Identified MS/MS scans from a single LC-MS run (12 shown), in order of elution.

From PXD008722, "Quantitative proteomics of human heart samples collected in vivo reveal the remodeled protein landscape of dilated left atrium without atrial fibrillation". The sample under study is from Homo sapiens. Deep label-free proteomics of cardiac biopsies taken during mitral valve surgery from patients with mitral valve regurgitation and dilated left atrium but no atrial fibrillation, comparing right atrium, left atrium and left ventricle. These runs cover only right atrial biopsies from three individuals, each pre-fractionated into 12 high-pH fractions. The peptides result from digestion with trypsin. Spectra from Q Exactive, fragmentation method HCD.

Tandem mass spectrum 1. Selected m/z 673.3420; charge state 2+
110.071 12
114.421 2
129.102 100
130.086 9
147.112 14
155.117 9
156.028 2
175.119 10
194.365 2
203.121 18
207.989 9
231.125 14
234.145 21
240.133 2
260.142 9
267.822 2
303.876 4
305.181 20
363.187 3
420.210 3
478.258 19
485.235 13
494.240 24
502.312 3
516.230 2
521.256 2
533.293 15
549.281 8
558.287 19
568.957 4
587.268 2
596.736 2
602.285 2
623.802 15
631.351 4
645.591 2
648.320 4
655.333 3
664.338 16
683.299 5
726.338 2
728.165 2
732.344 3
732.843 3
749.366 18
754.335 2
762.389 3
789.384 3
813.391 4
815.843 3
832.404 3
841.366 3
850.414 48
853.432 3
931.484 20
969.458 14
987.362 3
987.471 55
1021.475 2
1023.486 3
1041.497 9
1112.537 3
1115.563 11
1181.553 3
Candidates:
- VMKHTTDLDASK | firm
Peak assignments: 147.112 [y1]; 234.145 [y2]; 305.181 [y3]; 420.210 [y4]; 533.293 [y5]; 648.320 [y6]; 749.366 [y7]; 850.414 [y8]; 987.471 [y9]; 494.240 [y9(2+)]; 1115.563 [y10]; 558.287 [y10(2+)]; 623.802 [y11(2+)]; 813.391 [b7]; 1041.497 [b9]; 521.256 [b9(2+)]; 1112.537 [b10]; 129.102 [y1-H2O]; 130.086 [y1-NH3]; 732.344 [y7-NH3]; 832.404 [y8-H2O]; 969.458 [y9-H2O]; 485.235 [y9-H2O(2+)]; 549.281 [y10-H2O(2+)]; 478.258 [b4-H2O]; 1023.486 [b9-H2O]; 1181.553 [b11-H2O]; 203.121 [a2]; 664.338 [prec-H2O(2+)]; 260.142 [internal MK]; 110.071 [imm. H]

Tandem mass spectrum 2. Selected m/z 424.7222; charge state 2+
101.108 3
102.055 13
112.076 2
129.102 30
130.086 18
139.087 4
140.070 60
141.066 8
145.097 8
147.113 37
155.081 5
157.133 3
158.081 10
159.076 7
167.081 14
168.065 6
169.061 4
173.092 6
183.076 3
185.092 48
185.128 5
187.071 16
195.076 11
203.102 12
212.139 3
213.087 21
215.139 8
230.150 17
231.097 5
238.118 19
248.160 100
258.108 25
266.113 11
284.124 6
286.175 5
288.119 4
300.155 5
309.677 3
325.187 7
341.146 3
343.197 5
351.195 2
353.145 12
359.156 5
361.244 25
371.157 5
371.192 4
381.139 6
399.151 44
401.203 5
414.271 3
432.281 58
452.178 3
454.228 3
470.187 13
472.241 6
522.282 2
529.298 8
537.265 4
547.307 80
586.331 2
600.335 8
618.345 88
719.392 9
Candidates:
- ETADAITK | firm
Peak assignments: 147.113 [y1]; 248.160 [y2]; 361.244 [y3]; 432.281 [y4]; 547.307 [y5]; 618.345 [y6]; 309.677 [y6(2+)]; 719.392 [y7]; 231.097 [b2]; 129.102 [y1-H2O]; 130.086 [y1-NH3]; 230.150 [y2-H2O]; 414.271 [y4-H2O]; 529.298 [y5-H2O]; 600.335 [y6-H2O]; 351.195 [y7-H2O(2+)]; 213.087 [b2-H2O]; 284.124 [b3-H2O]; 399.151 [b4-H2O]; 470.187 [b5-H2O]; 102.055 [a1]; 203.102 [a2]; 145.097 [internal TA-CO]; 155.081 [internal TA-H2O]; 157.133 [internal AI-CO]; 159.076 [internal AD-CO]; 173.092 [internal TA]; 185.128 [internal AI]; 187.071 [internal AD]; 215.139 [internal IT]; 258.108 [internal ADA]; 286.175 [internal AIT]; 288.119 [internal TAD]; 300.155 [internal DAI]; 359.156 [internal TADA]; 371.192 [internal ADAI]; 401.203 [internal DAIT]; 101.108 [imm. K]

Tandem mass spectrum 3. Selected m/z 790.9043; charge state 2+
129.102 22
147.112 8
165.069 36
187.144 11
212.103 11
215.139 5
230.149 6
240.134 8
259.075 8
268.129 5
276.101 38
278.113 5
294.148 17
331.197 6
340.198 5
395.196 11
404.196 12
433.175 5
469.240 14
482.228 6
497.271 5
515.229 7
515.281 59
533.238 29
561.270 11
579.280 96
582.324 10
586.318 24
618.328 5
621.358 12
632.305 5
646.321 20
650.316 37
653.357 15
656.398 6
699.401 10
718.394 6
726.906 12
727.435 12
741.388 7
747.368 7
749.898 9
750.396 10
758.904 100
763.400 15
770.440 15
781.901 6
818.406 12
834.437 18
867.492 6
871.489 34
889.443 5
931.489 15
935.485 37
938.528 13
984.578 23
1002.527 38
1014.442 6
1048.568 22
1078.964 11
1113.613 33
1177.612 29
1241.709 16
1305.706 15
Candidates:
- M(+15.99)QKEITALAPSTM(+15.99)K | firm
Peak assignments: 147.112 [y1]; 294.148 [y2]; 395.196 [y3]; 482.228 [y4]; 579.280 [y5]; 650.316 [y6]; 763.400 [y7]; 834.437 [y8]; 935.485 [y9]; 1048.568 [y10]; 1177.612 [y11]; 1305.706 [y12]; 653.357 [y12(2+)]; 276.101 [b2]; 404.196 [b3]; 533.238 [b4]; 646.321 [b5]; 747.368 [b6]; 818.406 [b7]; 931.489 [b8]; 1002.527 [b9]; 129.102 [y1-H2O]; 230.149 [y2-CH4SO]; 331.197 [y3-CH4SO]; 515.281 [y5-CH4SO]; 561.270 [y5-H2O]; 586.318 [y6-CH4SO]; 632.305 [y6-H2O]; 699.401 [y7-CH4SO]; 770.440 [y8-CH4SO]; 871.489 [y9-CH4SO]; 1113.613 [y11-CH4SO]; 1241.709 [y12-CH4SO]; 621.358 [y12-CH4SO(2+)]; 212.103 [b2-CH4SO]; 259.075 [b2-NH3]; 340.198 [b3-CH4SO]; 469.240 [b4-CH4SO]; 515.229 [b4-H2O]; 582.324 [b5-CH4SO]; 867.492 [b8-CH4SO]; 938.528 [b9-CH4SO]; 618.328 [a5]; 758.904 [prec-CH4SO(2+)]; 781.901 [prec-H2O(2+)]; 187.144 [internal IT-CO]; 215.139 [internal IT]; 433.175 [internal PSTM(+15.99)]

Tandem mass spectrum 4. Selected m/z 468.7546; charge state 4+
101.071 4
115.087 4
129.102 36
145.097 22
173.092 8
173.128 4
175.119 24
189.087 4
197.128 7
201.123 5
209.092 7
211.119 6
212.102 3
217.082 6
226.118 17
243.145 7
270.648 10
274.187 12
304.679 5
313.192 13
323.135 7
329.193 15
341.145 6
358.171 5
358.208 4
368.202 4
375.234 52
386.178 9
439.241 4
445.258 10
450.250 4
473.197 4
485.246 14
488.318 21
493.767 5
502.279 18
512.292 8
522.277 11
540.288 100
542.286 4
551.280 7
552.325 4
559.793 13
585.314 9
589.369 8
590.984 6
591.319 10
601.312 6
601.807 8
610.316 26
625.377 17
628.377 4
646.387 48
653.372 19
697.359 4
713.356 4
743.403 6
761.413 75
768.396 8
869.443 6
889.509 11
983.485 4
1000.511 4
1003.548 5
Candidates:
- TARPNITDNKDGTITVR | firm
Peak assignments: 175.119 [y1]; 274.187 [y2]; 375.234 [y3]; 488.318 [y4]; 589.369 [y5]; 646.387 [y6]; 761.413 [y7]; 889.509 [y8]; 445.258 [y8(2+)]; 1003.548 [y9]; 502.279 [y9(2+)]; 559.793 [y10(2+)]; 610.316 [y11(2+)]; 590.984 [y16(3+)]; 173.092 [b2]; 329.193 [b3]; 540.288 [b5]; 270.648 [b5(2+)]; 653.372 [b6]; 869.443 [b8]; 983.485 [b9]; 358.208 [y3-NH3]; 628.377 [y6-H2O]; 743.403 [y7-H2O]; 493.767 [y9-NH3(2+)]; 551.280 [y10-NH3(2+)]; 601.312 [y11-H2O(2+)]; 601.807 [y11-NH3(2+)]; 522.277 [b5-H2O]; 145.097 [a2]; 512.292 [a5]; 625.377 [a6]; 173.128 [internal TV-CO]; 189.087 [internal TD-CO]; 201.123 [internal TV]; 212.102 [internal PN]; 217.082 [internal TD]; 243.145 [internal NK]; 358.171 [internal DNK]; 368.202 [internal RPN]; 439.241 [internal ARPN]; 473.197 [internal DNKD]; 591.319 [y16(3+) M+1]

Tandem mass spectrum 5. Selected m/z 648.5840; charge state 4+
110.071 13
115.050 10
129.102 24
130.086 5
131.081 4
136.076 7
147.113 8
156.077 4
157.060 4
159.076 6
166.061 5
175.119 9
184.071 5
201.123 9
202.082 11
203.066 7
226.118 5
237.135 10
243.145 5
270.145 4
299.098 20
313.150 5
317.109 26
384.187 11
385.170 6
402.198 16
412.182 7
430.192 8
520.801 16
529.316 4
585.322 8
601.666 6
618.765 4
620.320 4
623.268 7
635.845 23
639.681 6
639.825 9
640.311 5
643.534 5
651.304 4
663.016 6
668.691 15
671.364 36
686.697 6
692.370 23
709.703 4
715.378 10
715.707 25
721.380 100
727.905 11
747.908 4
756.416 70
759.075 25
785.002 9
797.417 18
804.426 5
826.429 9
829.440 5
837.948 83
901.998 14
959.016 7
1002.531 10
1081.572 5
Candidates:
- GGSDISASNKYGLATEGTRHTLTVR | firm
Peak assignments: 175.119 [y1]; 520.801 [y9(2+)]; 585.322 [y10(2+)]; 635.845 [y11(2+)]; 671.364 [y12(2+)]; 727.905 [y13(2+)]; 756.416 [y14(2+)]; 837.948 [y15(2+)]; 901.998 [y16(2+)]; 601.666 [y16(3+)]; 959.016 [y17(2+)]; 639.681 [y17(3+)]; 1002.531 [y18(2+)]; 668.691 [y18(3+)]; 692.370 [y19(3+)]; 1081.572 [y20(2+)]; 721.380 [y20(3+)]; 759.075 [y21(3+)]; 797.417 [y22(3+)]; 826.429 [y23(3+)]; 115.050 [b2]; 202.082 [b3]; 317.109 [b4]; 430.192 [b5]; 747.908 [y14-NH3(2+)]; 829.440 [y15-NH3(2+)]; 184.071 [b3-H2O]; 299.098 [b4-H2O]; 412.182 [b5-H2O]; 402.198 [a5]; 131.081 [internal SA-CO]; 159.076 [internal SA]; 201.123 [internal IS]; 203.066 [internal SD]; 243.145 [internal NK]; 110.071 [imm. H]; 136.076 [imm. Y]

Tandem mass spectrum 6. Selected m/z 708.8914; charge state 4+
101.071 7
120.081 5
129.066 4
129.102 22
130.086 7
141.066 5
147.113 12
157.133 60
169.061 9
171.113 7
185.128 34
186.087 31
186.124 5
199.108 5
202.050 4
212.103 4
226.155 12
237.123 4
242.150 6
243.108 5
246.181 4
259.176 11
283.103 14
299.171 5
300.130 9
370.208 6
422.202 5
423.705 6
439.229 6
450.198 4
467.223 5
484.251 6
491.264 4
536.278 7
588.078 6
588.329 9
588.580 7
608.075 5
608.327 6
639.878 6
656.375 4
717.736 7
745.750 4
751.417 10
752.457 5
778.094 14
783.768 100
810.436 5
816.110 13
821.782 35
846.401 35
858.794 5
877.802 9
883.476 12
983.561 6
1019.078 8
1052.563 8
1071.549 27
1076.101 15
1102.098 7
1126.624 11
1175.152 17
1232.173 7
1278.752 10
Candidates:
- ALGQNPTNAEVLRVLGKPKPEEMNVK | firm
Peak assignments: 147.113 [y1]; 246.181 [y2]; 491.264 [y4]; 846.401 [y7]; 423.705 [y7(2+)]; 1071.549 [y9]; 536.278 [y9(2+)]; 983.561 [y17(2+)]; 1019.078 [y18(2+)]; 1076.101 [y19(2+)]; 717.736 [y19(3+)]; 1126.624 [y20(2+)]; 751.417 [y20(3+)]; 1175.152 [y21(2+)]; 783.768 [y21(3+)]; 1232.173 [y22(2+)]; 821.782 [y22(3+)]; 883.476 [y24(3+)]; 185.128 [b2]; 242.150 [b3]; 370.208 [b4]; 484.251 [b5]; 129.102 [y1-H2O]; 130.086 [y1-NH3]; 467.223 [b5-NH3]; 157.133 [a2]; 171.113 [internal LG]; 186.087 [internal GQ]; 186.124 [internal GK]; 199.108 [internal PT]; 212.103 [internal NP]; 226.155 [internal KP]; 243.108 [internal QN]; 299.171 [internal LGQ]; 300.130 [internal GQN]; 101.071 [imm. Q]

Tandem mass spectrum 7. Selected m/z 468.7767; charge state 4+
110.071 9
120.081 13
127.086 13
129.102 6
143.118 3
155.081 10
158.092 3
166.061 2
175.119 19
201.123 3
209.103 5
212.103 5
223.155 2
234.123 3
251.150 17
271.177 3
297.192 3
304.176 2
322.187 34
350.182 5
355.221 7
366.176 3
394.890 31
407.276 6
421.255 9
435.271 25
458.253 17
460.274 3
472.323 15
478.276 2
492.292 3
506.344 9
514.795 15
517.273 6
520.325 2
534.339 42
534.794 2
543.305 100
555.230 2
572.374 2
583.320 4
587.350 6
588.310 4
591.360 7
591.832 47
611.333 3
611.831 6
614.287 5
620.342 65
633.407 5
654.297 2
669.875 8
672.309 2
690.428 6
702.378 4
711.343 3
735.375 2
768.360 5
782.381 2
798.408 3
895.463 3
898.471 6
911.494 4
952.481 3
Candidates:
- LHALVVGPGLGRDDALLR | firm
Peak assignments: 175.119 [y1]; 472.323 [y4]; 587.350 [y5]; 702.378 [y6]; 458.253 [y8(2+)]; 514.795 [y9(2+)]; 543.305 [y10(2+)]; 591.832 [y11(2+)]; 394.890 [y11(3+)]; 620.342 [y12(2+)]; 669.875 [y13(2+)]; 251.150 [b2]; 322.187 [b3]; 435.271 [b4]; 534.339 [b5]; 633.407 [b6]; 690.428 [b7]; 158.092 [y1-NH3]; 271.177 [y2-NH3]; 898.471 [y8-NH3]; 534.794 [y10-NH3(2+)]; 583.320 [y11-NH3(2+)]; 611.333 [y12-H2O(2+)]; 611.831 [y12-NH3(2+)]; 304.176 [b3-H2O]; 223.155 [a2]; 407.276 [a4]; 506.344 [a5]; 127.086 [internal GP-CO]; 155.081 [internal GP]; 209.103 [internal HA]; 212.103 [internal GPG]; 421.255 [internal HALV]; 110.071 [imm. H]

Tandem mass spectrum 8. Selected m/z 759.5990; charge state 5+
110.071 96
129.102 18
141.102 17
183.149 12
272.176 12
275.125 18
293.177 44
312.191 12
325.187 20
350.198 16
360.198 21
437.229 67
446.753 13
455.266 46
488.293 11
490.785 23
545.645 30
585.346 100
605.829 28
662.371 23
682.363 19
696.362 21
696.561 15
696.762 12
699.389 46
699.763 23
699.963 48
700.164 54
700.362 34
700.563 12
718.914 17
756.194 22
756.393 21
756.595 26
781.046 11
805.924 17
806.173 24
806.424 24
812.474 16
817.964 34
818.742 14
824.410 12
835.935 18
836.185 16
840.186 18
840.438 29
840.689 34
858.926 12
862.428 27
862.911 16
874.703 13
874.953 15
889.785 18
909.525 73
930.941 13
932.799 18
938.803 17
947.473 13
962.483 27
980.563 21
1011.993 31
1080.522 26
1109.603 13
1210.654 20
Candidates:
- IWHHTFYNELRVAPEEHPTLLTEAPLNPKANR | good
Peak assignments: 360.198 [y3]; 488.293 [y4]; 585.346 [y5]; 293.177 [y5(2+)]; 699.389 [y6]; 350.198 [y6(2+)]; 812.474 [y7]; 909.525 [y8]; 455.266 [y8(2+)]; 980.563 [y9]; 490.785 [y9(2+)]; 1109.603 [y10]; 1210.654 [y11]; 605.829 [y11(2+)]; 662.371 [y12(2+)]; 718.914 [y13(2+)]; 817.964 [y15(2+)]; 545.645 [y15(3+)]; 699.763 [y30(5+)]; 437.229 [b3]; 947.473 [b15(2+)]; 1011.993 [b16(2+)]; 1080.522 [b17(2+)]; 824.410 [b20(3+)]; 938.803 [b23(3+)]; 962.483 [b24(3+)]; 682.363 [y6-NH3]; 446.753 [y8-NH3(2+)]; 272.176 [a2]; 756.194 [prec-NH3(5+)]; 275.125 [internal HH]; 312.191 [internal PTL]; 325.187 [internal PLN]; 110.071 [imm. H]; 699.963 [y30(5+) M+1]; 700.164 [y30(5+) M+2]; 700.362 [y30(5+) M+3]; 756.393 [prec-NH3(5+) M+1]; 756.595 [prec-NH3(5+) M+2]

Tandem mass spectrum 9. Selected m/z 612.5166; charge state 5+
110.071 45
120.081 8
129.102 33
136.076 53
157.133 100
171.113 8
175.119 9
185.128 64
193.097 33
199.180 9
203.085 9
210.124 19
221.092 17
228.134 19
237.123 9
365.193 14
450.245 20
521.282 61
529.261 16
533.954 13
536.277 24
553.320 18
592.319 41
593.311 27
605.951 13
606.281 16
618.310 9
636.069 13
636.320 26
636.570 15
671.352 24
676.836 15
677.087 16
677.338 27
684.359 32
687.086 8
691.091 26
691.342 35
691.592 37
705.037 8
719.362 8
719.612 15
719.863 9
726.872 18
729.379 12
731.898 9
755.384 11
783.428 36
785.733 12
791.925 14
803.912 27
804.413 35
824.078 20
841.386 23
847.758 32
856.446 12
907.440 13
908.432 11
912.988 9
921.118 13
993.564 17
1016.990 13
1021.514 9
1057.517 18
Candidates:
- ALLGYADNQC(+57.02)KLELQGVKGGVDHAAAFGR | firm
Peak assignments: 175.119 [y1]; 450.245 [y4]; 521.282 [y5]; 592.319 [y6]; 729.379 [y7]; 365.193 [y7(2+)]; 1057.517 [y11]; 529.261 [y11(2+)]; 593.311 [y12(2+)]; 671.352 [y14(2+)]; 791.925 [y16(2+)]; 856.446 [y17(2+)]; 912.988 [y18(2+)]; 705.037 [y20(3+)]; 785.733 [y22(3+)]; 824.078 [y23(3+)]; 847.758 [y24(3+)]; 921.118 [y26(3+)]; 185.128 [b2]; 726.872 [y15-NH3(2+)]; 1021.514 [b19-NH3(2+)]; 157.133 [a2]; 171.113 [internal LG]; 193.097 [internal GY-CO]; 221.092 [internal GY]; 110.071 [imm. H]; 120.081 [imm. F]; 136.076 [imm. Y]

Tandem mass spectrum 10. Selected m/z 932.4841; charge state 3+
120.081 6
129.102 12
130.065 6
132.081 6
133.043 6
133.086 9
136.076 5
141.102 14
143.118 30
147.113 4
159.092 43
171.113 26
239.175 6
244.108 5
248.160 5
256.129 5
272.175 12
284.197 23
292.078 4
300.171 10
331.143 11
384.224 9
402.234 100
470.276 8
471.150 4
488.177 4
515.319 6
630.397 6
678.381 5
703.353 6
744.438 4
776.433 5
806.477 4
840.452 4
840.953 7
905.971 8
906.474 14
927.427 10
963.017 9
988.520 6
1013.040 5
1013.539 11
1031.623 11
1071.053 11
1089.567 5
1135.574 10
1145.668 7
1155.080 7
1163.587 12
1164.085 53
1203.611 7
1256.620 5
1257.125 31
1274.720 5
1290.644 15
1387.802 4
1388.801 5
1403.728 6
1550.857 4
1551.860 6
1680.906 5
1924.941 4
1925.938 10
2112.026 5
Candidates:
- GIIWGEDTLMEYLENPKKYIPGTK | firm
Peak assignments: 147.113 [y1]; 248.160 [y2]; 402.234 [y4]; 515.319 [y5]; 678.381 [y6]; 806.477 [y7]; 1031.623 [y9]; 1145.668 [y10]; 1274.720 [y11]; 1387.802 [y12]; 1550.857 [y13]; 840.452 [y14(2+)]; 905.971 [y15(2+)]; 1013.040 [y17(2+)]; 1163.587 [y20(2+)]; 1256.620 [y21(2+)]; 171.113 [b2]; 284.197 [b3]; 470.276 [b4]; 129.102 [y1-H2O]; 384.224 [y4-H2O]; 1155.080 [y20-NH3(2+)]; 143.118 [a2]; 244.108 [internal WG]; 256.129 [internal PGT]; 272.175 [internal IW-CO]; 300.171 [internal IW]; 488.177 [internal WGED]; 630.397 [internal PKKYI]; 136.076 [imm. Y]; 159.092 [imm. W]; 840.953 [y14(2+) M+1]; 906.474 [y15(2+) M+1]; 1388.801 [y12 M+1]; 1551.860 [y13 M+1]
Likely interfering peptide: AVC(+57.02)MLSNTTAIAEAWAR [z=2] - 331.143 [b3]; 703.353 [y6]; 988.520 [y9]; 1089.567 [y10]; 1203.611 [y11]; 1290.644 [y12]; 1403.728 [y13]

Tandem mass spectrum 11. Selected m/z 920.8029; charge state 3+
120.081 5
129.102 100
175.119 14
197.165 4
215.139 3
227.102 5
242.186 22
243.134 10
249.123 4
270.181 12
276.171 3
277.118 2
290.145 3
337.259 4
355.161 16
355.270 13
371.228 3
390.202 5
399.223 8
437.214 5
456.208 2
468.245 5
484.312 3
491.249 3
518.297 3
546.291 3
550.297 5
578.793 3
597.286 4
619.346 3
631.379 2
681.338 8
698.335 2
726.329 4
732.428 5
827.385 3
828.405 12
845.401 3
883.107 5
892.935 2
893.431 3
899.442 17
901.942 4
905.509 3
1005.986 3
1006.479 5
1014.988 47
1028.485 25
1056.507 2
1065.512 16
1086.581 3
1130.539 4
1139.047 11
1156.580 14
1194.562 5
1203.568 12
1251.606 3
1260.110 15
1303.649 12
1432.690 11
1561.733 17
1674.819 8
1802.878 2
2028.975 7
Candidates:
- IKIEFTPEQIEEFKEAFMLFDR | firm
Peak assignments: 175.119 [y1]; 290.145 [y2]; 437.214 [y3]; 550.297 [y4]; 681.338 [y5]; 828.405 [y6]; 899.442 [y7]; 1028.485 [y8]; 1156.580 [y9]; 578.793 [y9(2+)]; 1303.649 [y10]; 1432.690 [y11]; 1561.733 [y12]; 1674.819 [y13]; 1802.878 [y14]; 901.942 [y14(2+)]; 2028.975 [y16]; 1014.988 [y16(2+)]; 1065.512 [y17(2+)]; 1139.047 [y18(2+)]; 1203.568 [y19(2+)]; 1260.110 [y20(2+)]; 883.107 [y21(3+)]; 242.186 [b2]; 355.270 [b3]; 484.312 [b4]; 631.379 [b5]; 732.428 [b6]; 1086.581 [b9]; 892.935 [y14-H2O(2+)]; 893.431 [y14-NH3(2+)]; 1005.986 [y16-H2O(2+)]; 1006.479 [y16-NH3(2+)]; 1056.507 [y17-H2O(2+)]; 1130.539 [y18-NH3(2+)]; 1194.562 [y19-H2O(2+)]; 1251.606 [y20-NH3(2+)]; 337.259 [b3-H2O]; 215.139 [internal IE-CO]; 227.102 [internal PE]; 243.134 [internal IE]; 249.123 [internal FT]; 276.171 [internal FK]; 277.118 [internal EF]; 355.161 [internal PEQ]; 371.228 [internal KIE]; 390.202 [internal IEF]; 456.208 [internal TPEQ]; 468.245 [internal PEQI]; 491.249 [internal IEFT]; 518.297 [internal KIEF]; 597.286 [internal PEQIE]; 726.329 [internal PEQIEE]; 120.081 [imm. F]

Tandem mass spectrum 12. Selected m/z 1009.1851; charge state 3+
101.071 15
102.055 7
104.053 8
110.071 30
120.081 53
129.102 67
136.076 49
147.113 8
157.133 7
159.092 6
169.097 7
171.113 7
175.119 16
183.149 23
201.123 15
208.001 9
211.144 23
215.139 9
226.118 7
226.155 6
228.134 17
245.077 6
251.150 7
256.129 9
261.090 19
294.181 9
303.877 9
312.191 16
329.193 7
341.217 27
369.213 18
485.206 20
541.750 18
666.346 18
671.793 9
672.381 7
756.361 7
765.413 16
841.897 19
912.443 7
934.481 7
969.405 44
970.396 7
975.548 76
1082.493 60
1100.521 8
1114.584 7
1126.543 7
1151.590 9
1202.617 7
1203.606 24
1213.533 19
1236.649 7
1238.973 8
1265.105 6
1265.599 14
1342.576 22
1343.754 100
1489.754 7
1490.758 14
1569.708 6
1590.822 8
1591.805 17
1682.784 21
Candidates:
- HLEGMSDQAIMELNLPTGIPIVYELNK | good
Peak assignments: 147.113 [y1]; 666.346 [y5]; 765.413 [y6]; 975.548 [y8]; 1343.754 [y12]; 672.381 [y12(2+)]; 251.150 [b2]; 969.405 [b9]; 485.206 [b9(2+)]; 1082.493 [b10]; 541.750 [b10(2+)]; 1213.533 [b11]; 1342.576 [b12]; 671.793 [b12(2+)]; 1569.708 [b14]; 1682.784 [b15]; 841.897 [b15(2+)]; 129.102 [y1-H2O]; 171.113 [internal GI]; 183.149 [internal LP-CO]; 211.144 [internal LP]; 228.134 [internal LN]; 256.129 [internal PTG]; 261.090 [internal ME]; 294.181 [internal LPT-H2O]; 312.191 [internal LPT]; 341.217 [internal LNL]; 369.213 [internal LPTG]; 101.071 [imm. Q]; 102.055 [imm. E]; 104.053 [imm. M]; 110.071 [imm. H]; 136.076 [imm. Y]